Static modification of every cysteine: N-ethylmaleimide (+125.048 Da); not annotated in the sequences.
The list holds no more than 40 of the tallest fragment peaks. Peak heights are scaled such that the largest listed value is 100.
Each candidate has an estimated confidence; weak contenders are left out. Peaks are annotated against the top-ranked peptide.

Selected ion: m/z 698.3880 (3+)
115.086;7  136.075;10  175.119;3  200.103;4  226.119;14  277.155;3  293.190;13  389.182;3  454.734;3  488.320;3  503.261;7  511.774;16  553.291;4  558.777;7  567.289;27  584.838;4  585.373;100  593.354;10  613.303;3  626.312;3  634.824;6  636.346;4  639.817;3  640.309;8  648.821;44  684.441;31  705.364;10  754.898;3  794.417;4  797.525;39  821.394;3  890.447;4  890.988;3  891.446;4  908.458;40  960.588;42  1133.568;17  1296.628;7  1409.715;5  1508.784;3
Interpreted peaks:
175.119 → y1 +R
488.320 → y4 +TVI
585.373 → y5 +P
293.190 → y5^2
684.441 → y6 +V
797.525 → y7 +L
960.588 → y8 +Y
593.354 → y10^2 +PQ
890.988 → y16^2
200.103 → b3 +AGA
636.346 → b7
794.417 → b9 +GT
908.458 → b10 +N
454.734 → b10^2
503.261 → b11^2 +P
1133.568 → b12 +Q
567.289 → b12^2
1296.628 → b13 +Y
648.821 → b13^2
1409.715 → b14 +L
705.364 → b14^2
1508.784 → b15 +V
754.898 → b15^2
584.838 → y10-NH3^2
890.447 → b10-H2O
558.777 → b12-NH3^2
639.817 → b13-H2O^2
640.309 → b13-NH3^2
226.119 → int(PQ)
277.155 → int(YL)
389.182 → int(PQY)
136.075 → imm(Y)
891.446 → b10-H2O+i
Shortlist: {"AGALSVHGTNPQYLVPTVIR": "99%"}
PTMs: none; Chemical formula: C94H153N27O27; Bonds covered: 12 of 19; Neutral mass: 2092.142 Da; Residues the ladder does not order: A1-A3, S5-H7, G8-T9, T17-I19

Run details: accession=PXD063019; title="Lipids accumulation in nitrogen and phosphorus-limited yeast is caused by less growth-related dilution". The study covers Yarrowia lipolytica and Rhodotorula toruloides. Sample conditions: strain: IFO0880; material: cells; method: label-free data-dependent acquisition, Orbitrap Fusion Lumos. The enzyme used for digestion was trypsin. Peptides were fragmented with HCD.